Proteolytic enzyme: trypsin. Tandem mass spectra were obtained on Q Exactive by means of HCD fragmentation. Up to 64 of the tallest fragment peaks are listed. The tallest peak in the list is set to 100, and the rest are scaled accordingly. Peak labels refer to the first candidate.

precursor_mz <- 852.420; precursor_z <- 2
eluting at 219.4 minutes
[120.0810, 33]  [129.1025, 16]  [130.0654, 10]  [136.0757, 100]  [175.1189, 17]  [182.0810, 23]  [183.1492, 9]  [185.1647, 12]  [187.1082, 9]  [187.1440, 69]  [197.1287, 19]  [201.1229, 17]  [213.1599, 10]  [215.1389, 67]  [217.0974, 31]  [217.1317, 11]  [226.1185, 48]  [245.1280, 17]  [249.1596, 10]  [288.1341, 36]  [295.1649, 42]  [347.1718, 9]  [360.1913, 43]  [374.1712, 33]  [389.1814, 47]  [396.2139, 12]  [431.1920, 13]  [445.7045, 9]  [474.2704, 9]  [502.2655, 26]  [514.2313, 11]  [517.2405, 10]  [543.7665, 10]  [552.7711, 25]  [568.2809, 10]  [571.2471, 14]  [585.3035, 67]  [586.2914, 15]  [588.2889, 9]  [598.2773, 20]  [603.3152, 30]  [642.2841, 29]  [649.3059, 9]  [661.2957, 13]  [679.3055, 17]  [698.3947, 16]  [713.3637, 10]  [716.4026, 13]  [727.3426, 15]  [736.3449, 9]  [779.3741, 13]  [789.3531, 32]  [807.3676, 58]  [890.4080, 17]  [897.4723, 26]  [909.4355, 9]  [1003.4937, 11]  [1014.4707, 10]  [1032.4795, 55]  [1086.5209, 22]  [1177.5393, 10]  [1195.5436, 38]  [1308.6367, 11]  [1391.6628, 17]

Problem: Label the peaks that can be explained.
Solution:
182.08	y1 +Y
295.16	y2 +L
396.21	y3 +T
897.47	y7
679.31	b6
807.37	b8 +GA
1032.48	b10 +PQ
1195.54	b11 +Y
1308.64	b12 +I
217.10	b2-H2O
288.13	b3-H2O
661.30	b6-H2O
789.35	b8-H2O
1014.47	b10-H2O
1177.54	b11-H2O
1391.66	b13-H2O
779.37	a8
226.12	int(GAP)
374.17	int(PFE)
389.18	int(PQY)
431.19	int(PFEG)
502.27	int(PQYI)
603.32	int(PQYIT)
716.40	int(PQYITL)
120.08	imm(F)
136.08	imm(Y)

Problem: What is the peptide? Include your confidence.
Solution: FSAPFEGAPQYITLY (prob. 99%)